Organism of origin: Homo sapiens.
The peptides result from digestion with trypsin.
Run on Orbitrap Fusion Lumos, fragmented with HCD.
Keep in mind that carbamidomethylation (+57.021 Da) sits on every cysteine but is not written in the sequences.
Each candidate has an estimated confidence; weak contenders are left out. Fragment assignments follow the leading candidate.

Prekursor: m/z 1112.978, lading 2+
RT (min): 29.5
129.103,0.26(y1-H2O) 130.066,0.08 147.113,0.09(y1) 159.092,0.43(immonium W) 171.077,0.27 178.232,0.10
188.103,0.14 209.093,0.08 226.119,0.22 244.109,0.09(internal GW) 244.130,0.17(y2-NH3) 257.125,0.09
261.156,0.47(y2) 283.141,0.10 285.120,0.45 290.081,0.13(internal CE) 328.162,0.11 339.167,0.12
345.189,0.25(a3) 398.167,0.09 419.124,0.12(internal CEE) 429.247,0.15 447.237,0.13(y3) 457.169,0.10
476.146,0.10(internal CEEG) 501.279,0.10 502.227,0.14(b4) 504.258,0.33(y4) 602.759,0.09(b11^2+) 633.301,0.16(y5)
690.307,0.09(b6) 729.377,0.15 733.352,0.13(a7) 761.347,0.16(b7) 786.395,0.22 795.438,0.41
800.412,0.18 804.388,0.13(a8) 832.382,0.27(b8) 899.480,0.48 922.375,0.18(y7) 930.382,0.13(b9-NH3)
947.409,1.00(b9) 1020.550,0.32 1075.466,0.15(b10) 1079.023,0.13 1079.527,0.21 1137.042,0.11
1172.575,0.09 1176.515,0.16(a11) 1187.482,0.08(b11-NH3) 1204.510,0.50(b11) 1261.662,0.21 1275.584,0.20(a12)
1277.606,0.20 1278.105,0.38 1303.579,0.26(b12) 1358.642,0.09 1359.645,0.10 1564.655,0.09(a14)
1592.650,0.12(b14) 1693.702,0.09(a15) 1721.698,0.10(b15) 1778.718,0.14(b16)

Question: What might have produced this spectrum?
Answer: RESESTAADQEVCEEGWNK
How sure: 0.99